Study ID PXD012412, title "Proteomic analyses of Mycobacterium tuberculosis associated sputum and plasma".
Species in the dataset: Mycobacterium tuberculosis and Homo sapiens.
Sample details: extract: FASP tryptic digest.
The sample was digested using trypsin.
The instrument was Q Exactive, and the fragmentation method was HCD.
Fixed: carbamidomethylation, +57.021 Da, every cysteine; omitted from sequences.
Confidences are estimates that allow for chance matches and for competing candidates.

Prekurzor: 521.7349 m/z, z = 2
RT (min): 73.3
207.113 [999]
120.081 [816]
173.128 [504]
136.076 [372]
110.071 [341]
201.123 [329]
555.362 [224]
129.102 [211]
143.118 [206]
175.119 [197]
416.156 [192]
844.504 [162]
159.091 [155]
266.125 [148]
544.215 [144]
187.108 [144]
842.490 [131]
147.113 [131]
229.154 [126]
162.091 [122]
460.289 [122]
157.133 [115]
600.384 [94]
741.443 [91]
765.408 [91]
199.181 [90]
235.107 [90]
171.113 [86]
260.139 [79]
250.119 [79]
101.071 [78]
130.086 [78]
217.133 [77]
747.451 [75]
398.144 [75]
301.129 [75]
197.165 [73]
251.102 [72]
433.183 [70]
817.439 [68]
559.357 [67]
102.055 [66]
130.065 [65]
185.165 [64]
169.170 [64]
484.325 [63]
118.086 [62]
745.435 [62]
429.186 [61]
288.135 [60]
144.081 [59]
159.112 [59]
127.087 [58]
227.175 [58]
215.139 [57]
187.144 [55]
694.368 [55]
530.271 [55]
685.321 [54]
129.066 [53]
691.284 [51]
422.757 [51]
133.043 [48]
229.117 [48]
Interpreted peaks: nothing assigned
Match: none found
Observed mass: 1041.455 Da